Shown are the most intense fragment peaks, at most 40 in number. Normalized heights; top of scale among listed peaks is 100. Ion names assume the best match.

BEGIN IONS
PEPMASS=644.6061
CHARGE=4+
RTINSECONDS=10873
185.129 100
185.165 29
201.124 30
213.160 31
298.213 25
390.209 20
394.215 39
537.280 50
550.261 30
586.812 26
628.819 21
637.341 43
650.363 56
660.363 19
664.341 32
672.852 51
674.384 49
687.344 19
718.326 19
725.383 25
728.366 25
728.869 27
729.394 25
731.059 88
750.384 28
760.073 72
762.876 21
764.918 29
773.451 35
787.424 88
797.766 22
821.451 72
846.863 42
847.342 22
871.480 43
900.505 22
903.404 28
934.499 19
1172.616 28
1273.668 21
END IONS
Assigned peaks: 390.209 = y3 +NTR; 537.280 = y4 +F; 650.363 = y5 +L; 787.424 = y6 +H; 394.215 = y6 2+; 900.505 = y7 +I; 1172.616 = y10 +GTN; 586.812 = y10 2+; 1273.668 = y11 +T; 637.341 = y11 2+; 672.852 = y12 2+ +A; 729.394 = y13 2+ +L; 764.918 = y14 2+ +A; 821.451 = y15 2+ +L; 660.363 = y18 3+ +THV; 731.059 = y20 3+ +PD; 760.073 = y21 3+ +S; 797.766 = y22 3+ +L; 185.129 = b2 +LA; 298.213 = b3 +L; 934.499 = b9; 628.819 = y11-NH3 2+; 664.341 = y12-NH3 2+; 185.165 = internal VL-CO; 201.124 = internal LS; 213.160 = internal VL; 550.261 = internal PDTHV
Candidate: LALSPDTHVLALATGTNIHLFNTR
Match confidence: 0.99
Modifications: none
Chemical formula: C115H187N33O34
Cleavages seen: 15 of 23
Protein match: Transducin beta-like protein 2 (Tbl2, Q9R099)
Order not fixed by the main ion series: L1-A2, P5-D6, T7-V9, G15-N17, N22-R24

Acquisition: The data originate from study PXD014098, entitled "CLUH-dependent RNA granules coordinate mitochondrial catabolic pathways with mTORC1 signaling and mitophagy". Organism(s): Mus musculus. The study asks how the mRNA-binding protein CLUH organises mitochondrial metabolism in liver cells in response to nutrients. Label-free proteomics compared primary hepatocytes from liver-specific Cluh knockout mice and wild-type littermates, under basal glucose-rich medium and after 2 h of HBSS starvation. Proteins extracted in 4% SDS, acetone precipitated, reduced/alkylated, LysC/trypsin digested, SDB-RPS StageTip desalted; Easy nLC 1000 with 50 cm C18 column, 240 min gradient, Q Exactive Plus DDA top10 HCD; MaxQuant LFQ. The sample: material: primary hepatocytes; genotype: liver-specific Cluh knockout. enzyme=trypsin. Fragmentation used: HCD.